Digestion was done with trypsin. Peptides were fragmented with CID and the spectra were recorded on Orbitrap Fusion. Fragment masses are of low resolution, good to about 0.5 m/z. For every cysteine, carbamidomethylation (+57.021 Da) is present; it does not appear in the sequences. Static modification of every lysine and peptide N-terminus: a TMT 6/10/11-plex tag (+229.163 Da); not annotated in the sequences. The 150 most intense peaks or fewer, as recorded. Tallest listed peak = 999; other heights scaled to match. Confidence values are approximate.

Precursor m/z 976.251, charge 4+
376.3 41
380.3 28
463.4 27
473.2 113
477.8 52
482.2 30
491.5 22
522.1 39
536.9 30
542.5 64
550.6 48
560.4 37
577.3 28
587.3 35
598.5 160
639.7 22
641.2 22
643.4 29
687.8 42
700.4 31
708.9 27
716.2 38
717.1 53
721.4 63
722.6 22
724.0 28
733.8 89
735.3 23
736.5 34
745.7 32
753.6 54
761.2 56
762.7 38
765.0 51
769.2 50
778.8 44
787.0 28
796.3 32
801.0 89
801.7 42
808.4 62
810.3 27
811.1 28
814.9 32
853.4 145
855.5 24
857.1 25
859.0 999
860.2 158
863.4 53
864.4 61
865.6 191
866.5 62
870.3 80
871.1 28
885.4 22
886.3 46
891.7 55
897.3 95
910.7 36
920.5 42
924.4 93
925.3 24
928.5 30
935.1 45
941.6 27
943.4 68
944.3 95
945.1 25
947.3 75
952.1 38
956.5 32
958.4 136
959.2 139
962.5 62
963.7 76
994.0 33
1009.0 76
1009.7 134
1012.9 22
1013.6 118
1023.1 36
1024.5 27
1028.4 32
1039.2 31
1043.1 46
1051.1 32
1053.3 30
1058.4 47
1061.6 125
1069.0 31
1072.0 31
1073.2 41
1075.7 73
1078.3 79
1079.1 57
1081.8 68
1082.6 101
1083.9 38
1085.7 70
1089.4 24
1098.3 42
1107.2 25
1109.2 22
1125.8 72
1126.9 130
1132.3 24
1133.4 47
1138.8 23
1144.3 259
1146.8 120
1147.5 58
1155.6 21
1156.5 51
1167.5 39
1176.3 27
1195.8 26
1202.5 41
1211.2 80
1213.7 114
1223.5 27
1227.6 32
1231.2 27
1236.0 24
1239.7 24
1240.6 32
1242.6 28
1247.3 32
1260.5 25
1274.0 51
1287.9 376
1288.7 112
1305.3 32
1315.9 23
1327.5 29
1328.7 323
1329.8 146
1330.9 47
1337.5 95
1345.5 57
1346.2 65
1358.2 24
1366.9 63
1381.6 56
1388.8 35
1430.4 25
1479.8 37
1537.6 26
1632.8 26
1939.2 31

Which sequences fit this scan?
- FSQEYESIDPGQQFTWENSNLEVNKPK (confidence 0.99)

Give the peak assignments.
ion	m/z
y18 3+	859.0
y18 2+	1287.9
b9	1328.7
y11 2+	865.6
b9 M+1	1329.8
y23 3+	1061.6
y15 2+	1146.8
b6	1013.6
b8	1213.7
y2 or y4 2+	473.2
b7-H2O or y14 2+	1082.6
y19 3+	897.3
y10 2+	801.0
b13 2+	870.3
b4	721.4
y1	376.3
b4 M+1	722.6